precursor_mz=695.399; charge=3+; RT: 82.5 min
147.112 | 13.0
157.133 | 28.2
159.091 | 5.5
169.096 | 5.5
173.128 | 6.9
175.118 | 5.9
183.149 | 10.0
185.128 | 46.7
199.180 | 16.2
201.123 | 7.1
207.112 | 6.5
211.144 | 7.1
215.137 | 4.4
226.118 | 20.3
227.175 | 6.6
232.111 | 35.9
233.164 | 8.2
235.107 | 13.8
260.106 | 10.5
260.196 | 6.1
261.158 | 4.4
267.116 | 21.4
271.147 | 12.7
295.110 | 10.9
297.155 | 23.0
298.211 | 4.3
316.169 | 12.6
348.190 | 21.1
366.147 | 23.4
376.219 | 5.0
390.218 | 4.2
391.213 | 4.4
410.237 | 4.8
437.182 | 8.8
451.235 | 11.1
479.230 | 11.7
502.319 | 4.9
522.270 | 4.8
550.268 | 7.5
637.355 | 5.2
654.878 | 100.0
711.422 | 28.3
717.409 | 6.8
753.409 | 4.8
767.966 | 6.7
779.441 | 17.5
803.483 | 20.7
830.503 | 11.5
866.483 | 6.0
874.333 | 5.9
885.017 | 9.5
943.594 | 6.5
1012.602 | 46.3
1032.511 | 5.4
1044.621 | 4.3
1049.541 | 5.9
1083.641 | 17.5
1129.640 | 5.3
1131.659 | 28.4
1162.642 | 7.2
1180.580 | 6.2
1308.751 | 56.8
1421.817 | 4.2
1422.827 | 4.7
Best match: LAMYAILPQAPGKLDELLK (99%)
Monoisotopic mass: 2083.1751 Da; Backbone bonds with an ion: 11 of 18; Protein match: Serpin domain-containing protein (A0A7M7H4H3); Location: 261-279; Precursor neutral mass: 2083.175 Da; Order not fixed by the main ion series: L1-A2, P8-Q9, P11-D15, E16-L17
Peaks accounted for:
147.112 → y1
157.133 → a2
169.096 → int(AP)
183.149 → int(LP-CO)
185.128 → b2
199.180 → int(IL-CO)
207.112 → int(YA-CO)
211.144 → int(LP)
226.118 → int(PQ)
227.175 → int(IL)
235.107 → int(YA)
260.196 → y2
267.116 → int(MY-CO)
295.110 → int(MY)
297.155 → int(PQA)
298.211 → int(AIL)
316.169 → b3
348.190 → int(YAI)
366.147 → int(AMY)
410.237 → int(LPQA)
437.182 → int(AMYA)
451.235 → a4
479.230 → b4
502.319 → y4
522.270 → a5
550.268 → b5
654.878 → y12 2+
711.422 → y13 2+
767.966 → y14 2+
803.483 → y15 2+
885.017 → y16 2+
1012.602 → y9
1083.641 → y10
1308.751 → y12
1421.817 → y13
1422.827 → y13 isotope

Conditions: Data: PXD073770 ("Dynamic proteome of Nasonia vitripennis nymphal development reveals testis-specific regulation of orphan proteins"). The biological material was derived from Nasonia vitripennis. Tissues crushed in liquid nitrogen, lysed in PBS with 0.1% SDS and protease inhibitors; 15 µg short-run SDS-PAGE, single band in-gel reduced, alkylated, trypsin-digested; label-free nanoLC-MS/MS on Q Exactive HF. Protein cleavage by trypsin. The instrument in this experiment was Q Exactive HF.